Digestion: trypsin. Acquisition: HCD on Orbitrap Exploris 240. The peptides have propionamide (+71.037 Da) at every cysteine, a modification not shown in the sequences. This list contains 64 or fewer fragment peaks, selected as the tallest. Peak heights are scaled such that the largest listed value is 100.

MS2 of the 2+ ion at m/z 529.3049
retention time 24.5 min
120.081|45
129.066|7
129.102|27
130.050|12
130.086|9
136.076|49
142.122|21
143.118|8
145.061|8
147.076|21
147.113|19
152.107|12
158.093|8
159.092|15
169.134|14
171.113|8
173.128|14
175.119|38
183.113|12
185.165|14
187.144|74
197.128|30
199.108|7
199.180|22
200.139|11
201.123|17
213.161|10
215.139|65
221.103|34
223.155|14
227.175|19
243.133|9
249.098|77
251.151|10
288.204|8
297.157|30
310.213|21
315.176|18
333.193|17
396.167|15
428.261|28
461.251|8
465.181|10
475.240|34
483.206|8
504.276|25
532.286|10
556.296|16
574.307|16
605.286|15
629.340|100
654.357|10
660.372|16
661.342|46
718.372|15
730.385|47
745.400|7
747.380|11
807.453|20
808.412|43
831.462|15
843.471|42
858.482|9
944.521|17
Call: LTLTPAQWK, almost certain, 99%
Elemental formula: C50H80N12O13
Mass error: -1.4 ppm
Matched intensity: 38%
Cleavages seen: 8 of 8
Peptide ends: one end was not made by the enzyme
Assignments:
- 129.102: y1-H2O
- 130.086: y1-NH3
- 147.113: y1
- 159.092: imm(W)
- 187.144: a2
- 197.128: b2-H2O
- 215.139: b2
- 297.157: int(PAQ)
- 310.213: b3-H2O
- 315.176: y5^2
- 333.193: y2
- 461.251: y3
- 532.286: y4
- 629.340: y5
- 730.385: y6
- 843.471: y7
- 944.521: y8